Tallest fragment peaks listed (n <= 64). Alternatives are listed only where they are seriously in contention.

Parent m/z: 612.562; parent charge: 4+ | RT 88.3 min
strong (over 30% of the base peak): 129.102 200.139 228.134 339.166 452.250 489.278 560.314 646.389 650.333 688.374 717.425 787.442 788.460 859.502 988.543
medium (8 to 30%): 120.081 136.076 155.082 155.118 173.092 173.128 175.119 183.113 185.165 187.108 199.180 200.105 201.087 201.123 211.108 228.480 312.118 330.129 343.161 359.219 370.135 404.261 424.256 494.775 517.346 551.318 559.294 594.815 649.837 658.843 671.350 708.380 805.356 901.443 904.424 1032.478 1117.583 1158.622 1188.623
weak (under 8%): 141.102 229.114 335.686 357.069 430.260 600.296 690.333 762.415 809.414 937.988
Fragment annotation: 129.102 y1-H2O, 173.092 int EA-CO, 200.139 a2, 201.087 int EA, 211.108 b2-NH3, 228.134 b2, 312.118 int AEE-H2O, 330.129 int AEE, 343.161 b3, 359.219 y6++, 404.261 y3, 494.775 y9++, 517.346 y4, 559.294 y10++, 594.815 y11++, 646.389 y5, 649.837 y12-H2O++, 650.333 y12-NH3++, 658.843 y12++, 708.380 y13++, 717.425 y6, 788.460 y7, 809.414 y15++, 859.502 y8, 901.443 b8, 937.988 y17++, 988.543 y9, 1032.478 b9, 1117.583 y10, 1188.623 y11
Interpretation: NLDVMKEAMVQAEEAAAEITRK
How sure: firm, 99%
Close rivals: none in contention
Mods: none; Molecular formula: C102H175N29O36S2; Intensity explained: 52%; Bond coverage: 16 of 21; From protein: Nucleolar protein 56 (NOP56, O00567); Protein positions: 417-438; Species: Homo sapiens; Order not shown by the fragments: N1-L2, V4-M5, K6-E7, T20-K22

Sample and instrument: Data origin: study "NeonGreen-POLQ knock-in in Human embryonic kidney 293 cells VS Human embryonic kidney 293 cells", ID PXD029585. Species sampled: Homo sapiens. Nuclear extracts (5 mg) immunoprecipitated with mNeonGreen-Trap magnetic agarose beads, on-bead trypsin/LysC digestion, C18 StageTip desalting; label-free nanoLC-MS/MS on Orbitrap Exploris 480. Protease for the digest: trypsin. The measurements used Orbitrap Exploris 480 as the mass spectrometer and HCD for fragmentation.